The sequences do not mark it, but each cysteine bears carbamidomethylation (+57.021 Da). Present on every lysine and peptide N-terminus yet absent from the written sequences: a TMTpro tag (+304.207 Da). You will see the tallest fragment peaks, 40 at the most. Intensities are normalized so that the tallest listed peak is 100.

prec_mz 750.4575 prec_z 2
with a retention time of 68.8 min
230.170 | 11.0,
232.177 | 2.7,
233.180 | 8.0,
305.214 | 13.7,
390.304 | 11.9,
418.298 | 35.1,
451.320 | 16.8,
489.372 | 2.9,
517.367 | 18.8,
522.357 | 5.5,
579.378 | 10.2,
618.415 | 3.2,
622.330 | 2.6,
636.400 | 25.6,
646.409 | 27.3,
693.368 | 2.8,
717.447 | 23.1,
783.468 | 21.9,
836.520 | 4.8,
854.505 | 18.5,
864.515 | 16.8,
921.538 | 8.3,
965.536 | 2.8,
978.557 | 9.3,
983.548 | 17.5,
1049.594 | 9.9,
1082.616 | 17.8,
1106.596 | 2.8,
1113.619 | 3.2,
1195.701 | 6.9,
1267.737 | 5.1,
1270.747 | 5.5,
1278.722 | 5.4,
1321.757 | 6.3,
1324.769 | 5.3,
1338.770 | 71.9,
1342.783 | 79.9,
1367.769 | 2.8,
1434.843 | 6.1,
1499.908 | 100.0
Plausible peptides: {"LVEAFGGAK": 0.99}
PTMs: only the fixed ones
Monoisotopic mass: 1498.9005 Da
Precursor mass error: -0.0 ppm
Intensity explained: 65%
Bond coverage: 8 of 8
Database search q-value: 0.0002
Source protein: Neuronal pentraxin receptor (Nptxr, O35764)
Organism: Rattus norvegicus
Stretches of unproven order: none
Fragment ions: {"305.214": "intact tag", "390.304": "a1", "418.298": "b1", "451.320": "y1", "489.372": "a2", "517.367": "b2", "522.357": "y2", "579.378": "y3", "618.415": "a3", "636.400": "y4", "646.409": "b3", "717.447": "b4", "783.468": "y5", "836.520": "a5", "854.505": "y6", "864.515": "b5", "921.538": "b6", "965.536": "y7-H2O", "978.557": "b7", "983.548": "y7", "1049.594": "b8", "1082.616": "y8", "1499.908": "prec"}

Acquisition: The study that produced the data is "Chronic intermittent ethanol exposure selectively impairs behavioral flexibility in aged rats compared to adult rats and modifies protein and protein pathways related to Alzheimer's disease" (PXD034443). The sample comes from Rattus norvegicus. The sample: material: hippocampus; time: aged (70 weeks old at start); tmt mix: ethanol gavage and water gavage rats; fraction: 14. Enzyme used for proteolysis: trypsin. Analysis was carried out on Q Exactive HF.